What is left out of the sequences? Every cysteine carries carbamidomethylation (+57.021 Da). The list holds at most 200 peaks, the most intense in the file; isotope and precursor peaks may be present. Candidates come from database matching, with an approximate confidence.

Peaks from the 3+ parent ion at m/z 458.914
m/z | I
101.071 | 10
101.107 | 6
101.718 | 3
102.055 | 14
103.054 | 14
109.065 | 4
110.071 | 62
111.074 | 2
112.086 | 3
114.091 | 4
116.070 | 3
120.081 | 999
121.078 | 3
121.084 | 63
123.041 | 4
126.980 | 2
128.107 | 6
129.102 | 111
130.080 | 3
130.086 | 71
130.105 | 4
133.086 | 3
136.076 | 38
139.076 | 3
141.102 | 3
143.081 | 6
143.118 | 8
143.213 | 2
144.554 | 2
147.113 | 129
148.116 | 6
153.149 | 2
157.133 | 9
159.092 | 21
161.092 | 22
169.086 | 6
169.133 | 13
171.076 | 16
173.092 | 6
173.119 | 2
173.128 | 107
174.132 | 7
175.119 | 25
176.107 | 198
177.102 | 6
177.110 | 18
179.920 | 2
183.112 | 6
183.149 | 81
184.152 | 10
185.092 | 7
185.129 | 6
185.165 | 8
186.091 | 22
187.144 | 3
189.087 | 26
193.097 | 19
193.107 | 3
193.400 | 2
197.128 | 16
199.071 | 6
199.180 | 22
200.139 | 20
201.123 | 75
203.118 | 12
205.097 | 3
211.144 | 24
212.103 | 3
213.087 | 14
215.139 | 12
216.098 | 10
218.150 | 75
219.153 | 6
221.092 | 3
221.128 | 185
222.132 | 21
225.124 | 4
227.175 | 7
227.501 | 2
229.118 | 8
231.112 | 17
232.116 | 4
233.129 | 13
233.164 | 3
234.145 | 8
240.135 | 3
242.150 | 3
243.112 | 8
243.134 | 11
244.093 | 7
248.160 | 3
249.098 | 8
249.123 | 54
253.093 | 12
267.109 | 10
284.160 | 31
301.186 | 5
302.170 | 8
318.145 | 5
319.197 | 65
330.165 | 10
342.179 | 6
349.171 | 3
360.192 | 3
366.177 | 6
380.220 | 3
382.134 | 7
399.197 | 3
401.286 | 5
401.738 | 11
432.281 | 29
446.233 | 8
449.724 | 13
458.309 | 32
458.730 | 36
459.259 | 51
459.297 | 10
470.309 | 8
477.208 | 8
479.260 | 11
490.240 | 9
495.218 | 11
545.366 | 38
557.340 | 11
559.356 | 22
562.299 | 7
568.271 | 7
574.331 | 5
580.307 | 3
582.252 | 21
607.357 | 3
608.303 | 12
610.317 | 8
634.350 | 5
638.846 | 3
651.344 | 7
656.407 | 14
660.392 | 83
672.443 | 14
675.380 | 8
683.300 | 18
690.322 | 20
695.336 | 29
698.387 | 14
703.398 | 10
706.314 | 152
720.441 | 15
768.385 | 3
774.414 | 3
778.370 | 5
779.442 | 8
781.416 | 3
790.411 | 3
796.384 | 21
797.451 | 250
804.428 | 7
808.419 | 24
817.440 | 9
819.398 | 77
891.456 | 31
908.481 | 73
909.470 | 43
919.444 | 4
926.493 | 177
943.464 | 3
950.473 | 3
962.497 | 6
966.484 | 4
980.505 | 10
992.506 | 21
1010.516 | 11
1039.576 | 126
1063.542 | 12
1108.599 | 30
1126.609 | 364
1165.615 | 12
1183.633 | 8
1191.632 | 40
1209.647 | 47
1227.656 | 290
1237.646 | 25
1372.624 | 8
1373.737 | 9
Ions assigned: 147.113: y1 +K, 218.150: y2 +A, 319.197: y3 +T, 432.281: y4 +L, 545.366: y5 +L, 660.392: y6 +D, 797.451: y7 +H, 926.493: y8 +E, 1039.576: y9 +L, 1126.609: y10 +S, 1227.656: y11 +T, 249.123: b2 +FT, 129.102: y1-H2O, 130.086: y1-NH3, 200.139: y2-H2O, 201.123: y2-NH3, 301.186: y3-H2O, 302.170: y3-NH3, 779.442: y7-H2O, 908.481: y8-H2O, 909.470: y8-NH3, 1108.599: y10-H2O, 1209.647: y11-H2O, 231.112: b2-H2O, 318.145: b3-H2O, 349.171: b6-H2O^2+, 221.128: a2, 161.092: internal-TS-CO, 171.076: internal-TS-H2O, 173.092: internal-TA, 187.144: internal-LT-CO, 189.087: internal-TS, 197.128: internal-LT-H2O, 199.180: internal-LL-CO, 215.139: internal-LT, 225.124: internal-LE-H2O, 227.175: internal-LL, 229.118: internal-DL, 243.134: internal-LE, 249.098: internal-EH-H2O, 253.093: internal-HD, 267.109: internal-EH, 330.165: internal-SLE, 366.177: internal-HDL, 382.134: internal-EHD, 479.260: internal-HDLL, 495.218: internal-LEHD, 101.107: Imm-K, 102.055: Imm-E, 110.071: Imm-H, 120.081: Imm-F, 111.074: Imm-H isotope, 121.084: Imm-F isotope, 130.105: y1-H2O isotope, 148.116: y1 isotope, 219.153: y2 isotope, 222.132: a2 isotope, 232.116: b2-H2O isotope
Sequence: FTSLEHDLLTAK
Estimated confidence: 99%
Alternative assignments: -
PTMs: none | Elemental formula: C62H99N15O20 | Share of listed intensity explained: 67% | From protein: Nuclear pore complex protein TPRb (NbTPRb, W6JJB4) | Location: 253-264

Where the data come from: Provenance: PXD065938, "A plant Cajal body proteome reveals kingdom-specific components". The biological source of the sample is Nicotiana benthamiana. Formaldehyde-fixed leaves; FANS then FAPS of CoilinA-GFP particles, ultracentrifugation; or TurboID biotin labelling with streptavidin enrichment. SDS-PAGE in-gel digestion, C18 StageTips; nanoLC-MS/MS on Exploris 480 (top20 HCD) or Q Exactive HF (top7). Conditions of this sample: material: leaf nuclear fractions and isolated Cajal bodies; extract: fluorescence-activated sorted nuclei and particles, crosslink reversed; method: label-free, Orbitrap Exploris 480, top20 HCD; pooled peak list. Digestion enzyme: trypsin. Fragment m/z values are singly charged equivalents where a charge could be assigned, and as recorded otherwise.